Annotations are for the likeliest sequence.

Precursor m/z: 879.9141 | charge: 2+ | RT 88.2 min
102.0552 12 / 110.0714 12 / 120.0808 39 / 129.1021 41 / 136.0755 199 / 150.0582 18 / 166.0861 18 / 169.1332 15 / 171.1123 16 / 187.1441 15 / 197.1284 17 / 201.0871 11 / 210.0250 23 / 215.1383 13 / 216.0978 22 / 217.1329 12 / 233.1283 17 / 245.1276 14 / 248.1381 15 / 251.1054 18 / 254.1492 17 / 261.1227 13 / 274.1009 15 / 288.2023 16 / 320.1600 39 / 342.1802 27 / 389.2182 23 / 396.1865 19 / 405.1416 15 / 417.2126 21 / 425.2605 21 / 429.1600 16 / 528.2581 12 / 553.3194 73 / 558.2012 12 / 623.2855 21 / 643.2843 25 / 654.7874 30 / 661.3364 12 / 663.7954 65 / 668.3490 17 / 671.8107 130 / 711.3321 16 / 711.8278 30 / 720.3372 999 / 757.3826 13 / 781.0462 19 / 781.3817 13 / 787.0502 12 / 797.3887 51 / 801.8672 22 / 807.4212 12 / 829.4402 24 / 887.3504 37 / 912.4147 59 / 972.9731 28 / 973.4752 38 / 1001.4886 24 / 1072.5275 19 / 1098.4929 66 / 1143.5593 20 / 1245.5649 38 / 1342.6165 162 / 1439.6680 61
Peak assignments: 288.2023 y2 +RL | 425.2605 y3 +H | 553.3194 y4 +Q | 668.3490 y5 +D | 797.3887 y6 +E | 912.4147 y7 +D | 1098.4929 y8 +W | 1245.5649 y9 +F | 623.2855 y9^2 | 1342.6165 y10 +P | 671.8107 y10^2 | 1439.6680 y11 +P | 720.3372 y11^2 | 801.8672 y12^2 +Y | 320.1600 b3 +VGY | 417.2126 b4 +P | 661.3364 b6 +PF | 711.3321 y11-H2O^2 | 711.8278 y11-NH3^2 | 129.1021 a2 | 389.2182 a4 | 217.1329 internal PF-CO | 233.1283 internal YP-CO | 245.1276 internal PF | 261.1227 internal YP | 342.1802 internal PPF | 528.2581 internal PPFW | 643.2843 internal PPFWD | 102.0552 Imm-E | 110.0714 Imm-H | 120.0808 Imm-F | 136.0755 Imm-Y
Putative peptide: VGYPPFWDEDQHRL, 99%
Mods: none; Chemical formula: C82H111N21O23; Intensity explained: 78%; Bond coverage: 11 of 13; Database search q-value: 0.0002; Order taken from the database: V1-G2, R13-L14

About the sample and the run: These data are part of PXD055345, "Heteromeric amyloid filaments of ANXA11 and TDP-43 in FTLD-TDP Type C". Sample species: Homo sapiens. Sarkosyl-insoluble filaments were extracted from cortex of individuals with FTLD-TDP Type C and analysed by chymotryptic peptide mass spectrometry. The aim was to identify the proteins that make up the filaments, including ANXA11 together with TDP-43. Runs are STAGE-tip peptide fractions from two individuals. Sample conditions: material: prefrontal cortex, sarkosyl-insoluble filament extract; clinical group: FTLD-TDP type C; extract: sarkosyl-insoluble, chymotrypsin digest; fraction: 1. Digestion protease: chymotrypsin. Spectra from Q Exactive Plus, fragmentation method HCD.